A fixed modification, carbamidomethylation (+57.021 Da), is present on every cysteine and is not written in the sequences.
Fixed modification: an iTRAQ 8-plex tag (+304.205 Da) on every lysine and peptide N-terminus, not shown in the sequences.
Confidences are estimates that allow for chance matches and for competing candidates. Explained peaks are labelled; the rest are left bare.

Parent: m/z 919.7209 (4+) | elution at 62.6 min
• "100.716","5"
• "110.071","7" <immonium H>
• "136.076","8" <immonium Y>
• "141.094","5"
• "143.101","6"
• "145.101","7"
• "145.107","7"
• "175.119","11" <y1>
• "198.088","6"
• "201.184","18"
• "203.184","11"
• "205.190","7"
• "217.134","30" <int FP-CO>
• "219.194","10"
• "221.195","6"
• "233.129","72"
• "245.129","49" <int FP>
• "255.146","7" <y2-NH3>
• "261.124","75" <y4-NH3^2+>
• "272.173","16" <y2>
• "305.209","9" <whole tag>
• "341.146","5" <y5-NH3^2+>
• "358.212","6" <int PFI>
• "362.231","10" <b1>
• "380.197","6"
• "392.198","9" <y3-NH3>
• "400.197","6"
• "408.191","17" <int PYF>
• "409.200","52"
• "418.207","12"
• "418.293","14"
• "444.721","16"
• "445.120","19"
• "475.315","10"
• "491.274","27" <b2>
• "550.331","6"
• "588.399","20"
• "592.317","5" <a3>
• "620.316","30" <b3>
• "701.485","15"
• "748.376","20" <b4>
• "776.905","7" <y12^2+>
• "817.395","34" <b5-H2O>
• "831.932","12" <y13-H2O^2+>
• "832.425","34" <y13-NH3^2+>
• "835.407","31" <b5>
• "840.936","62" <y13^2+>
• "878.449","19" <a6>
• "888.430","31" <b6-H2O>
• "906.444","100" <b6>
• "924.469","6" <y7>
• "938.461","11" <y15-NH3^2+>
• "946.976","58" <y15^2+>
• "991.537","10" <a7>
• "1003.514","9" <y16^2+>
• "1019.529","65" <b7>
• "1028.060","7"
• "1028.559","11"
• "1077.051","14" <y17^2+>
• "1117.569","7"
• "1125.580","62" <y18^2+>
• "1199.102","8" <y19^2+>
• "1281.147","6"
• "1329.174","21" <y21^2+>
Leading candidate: GEEQSAIPYFPFIPDQPFRVEILCEHPR
How sure: 0.99
Modifications: only the fixed ones | Chemical formula: C162[13C]7H251N42[15N]O47S | Explained intensity: 72% | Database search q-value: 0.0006 | From protein: Galectin (Lgalsl, B4F7A3) | Precursor neutral mass: 3674.854 Da

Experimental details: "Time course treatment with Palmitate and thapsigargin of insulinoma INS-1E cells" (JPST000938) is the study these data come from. Organism(s): Rattus rattus. Conditions of this sample: material: INS-1E insulinoma cells; strain: INS-1E. Protease: trypsin. Instrument and fragmentation method: LTQ Orbitrap Velos, HCD.